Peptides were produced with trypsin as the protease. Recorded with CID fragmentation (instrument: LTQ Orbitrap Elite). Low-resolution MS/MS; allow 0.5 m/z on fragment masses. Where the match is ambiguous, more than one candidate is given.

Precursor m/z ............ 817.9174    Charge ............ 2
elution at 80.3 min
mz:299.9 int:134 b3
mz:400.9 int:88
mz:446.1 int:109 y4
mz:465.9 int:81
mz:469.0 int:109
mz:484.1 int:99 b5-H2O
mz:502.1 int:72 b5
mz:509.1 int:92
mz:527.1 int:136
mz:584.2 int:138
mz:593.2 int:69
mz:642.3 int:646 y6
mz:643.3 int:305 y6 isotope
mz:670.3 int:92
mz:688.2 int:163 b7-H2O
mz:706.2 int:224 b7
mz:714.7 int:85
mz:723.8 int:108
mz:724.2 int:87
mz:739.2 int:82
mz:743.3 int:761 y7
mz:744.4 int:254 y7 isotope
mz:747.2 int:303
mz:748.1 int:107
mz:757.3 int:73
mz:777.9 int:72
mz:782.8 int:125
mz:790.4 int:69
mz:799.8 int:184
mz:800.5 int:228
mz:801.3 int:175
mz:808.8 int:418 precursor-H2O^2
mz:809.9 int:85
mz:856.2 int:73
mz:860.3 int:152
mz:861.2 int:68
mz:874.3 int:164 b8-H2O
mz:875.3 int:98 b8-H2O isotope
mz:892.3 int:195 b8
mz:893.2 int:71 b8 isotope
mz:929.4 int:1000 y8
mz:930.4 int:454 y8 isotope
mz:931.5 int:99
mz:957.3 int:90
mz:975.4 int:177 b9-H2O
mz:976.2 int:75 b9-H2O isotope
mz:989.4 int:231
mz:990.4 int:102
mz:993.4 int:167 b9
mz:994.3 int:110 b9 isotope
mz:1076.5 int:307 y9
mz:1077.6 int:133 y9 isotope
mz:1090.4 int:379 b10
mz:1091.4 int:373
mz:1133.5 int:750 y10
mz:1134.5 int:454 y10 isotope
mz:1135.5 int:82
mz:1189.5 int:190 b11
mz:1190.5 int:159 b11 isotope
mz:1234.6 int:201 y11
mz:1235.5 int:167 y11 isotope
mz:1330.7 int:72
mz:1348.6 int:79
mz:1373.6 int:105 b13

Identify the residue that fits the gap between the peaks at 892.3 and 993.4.
Spacing 101.1 -> threonine (T), residue mass 101.0.

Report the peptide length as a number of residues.
15 residues in total.

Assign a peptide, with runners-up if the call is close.
PSDTTGFWTPVALSR (90%)

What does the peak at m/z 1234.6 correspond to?
The peak at m/z 1234.6 is assigned to y11, which represents the last 11 residues (TGFWTPVALSR), charge 1+.

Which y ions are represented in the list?
y4, y6, y7, y8, y9, y10 and y11.